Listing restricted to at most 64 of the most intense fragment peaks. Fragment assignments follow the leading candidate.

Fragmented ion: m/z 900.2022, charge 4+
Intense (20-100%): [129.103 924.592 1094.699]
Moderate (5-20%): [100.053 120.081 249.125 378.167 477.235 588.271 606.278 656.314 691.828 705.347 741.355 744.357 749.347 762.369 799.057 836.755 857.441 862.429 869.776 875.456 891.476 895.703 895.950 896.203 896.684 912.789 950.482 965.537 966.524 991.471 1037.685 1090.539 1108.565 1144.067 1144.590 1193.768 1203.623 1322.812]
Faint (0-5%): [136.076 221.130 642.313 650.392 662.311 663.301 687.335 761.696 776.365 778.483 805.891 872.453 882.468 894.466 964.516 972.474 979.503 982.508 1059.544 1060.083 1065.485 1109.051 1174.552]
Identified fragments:
662.31	y6+
749.35	y7+
862.43	y8+
991.47	y9+
1090.54	y10+
1203.62	y11+
1108.57	y20++
1144.07	y21++
857.44	b7+
972.47	b8+
1174.55	b10+
656.31	b11++
691.83	b12++
741.36	b13++
805.89	b14++
799.06	b21+++
836.76	b22+++
869.78	b23+++
912.79	b24+++
950.48	b25+++
979.50	b26+++
895.70	prec-H2O++++
895.95	prec-NH3++++
136.08	Imm-Y
896.20	prec-NH3++++ isotope
Candidate: SREENLKDAMHAVEYAKDHGLIVELSAEDATR
Probability: 90%
Mods: none
Monoisotopic mass: 3596.7529 Da
Error: +7.4 ppm
Bond coverage: 13 of 31
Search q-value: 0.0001
Organism: Methanococcus maripaludis
Neutral mass: 3596.780 Da
Probable second peptide in the scan: TFEVEVGIPPASALIKK (2+, m/z 900.02): b2+ 249.13, b3+ 378.17, b4+ 477.24, b5+ 606.28, b6+ 705.35, b7+ 762.37, b8+ 875.46, y9+ 924.59, y11+ 1094.70, y12+ 1193.77, y13+ 1322.81

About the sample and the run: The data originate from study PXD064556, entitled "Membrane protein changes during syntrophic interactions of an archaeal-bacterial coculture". Species in the dataset: Nitratidesulfovibrio vulgaris str. Hildenborough and Methanococcus maripaludis S2. Experimental condition: treatment: monoculture; material: whole cells; medium: CCMA medium, anaerobic, 37 °C; time: stationary phase. Proteins were digested with trypsin. Acquisition: HCD on Orbitrap Exploris 480.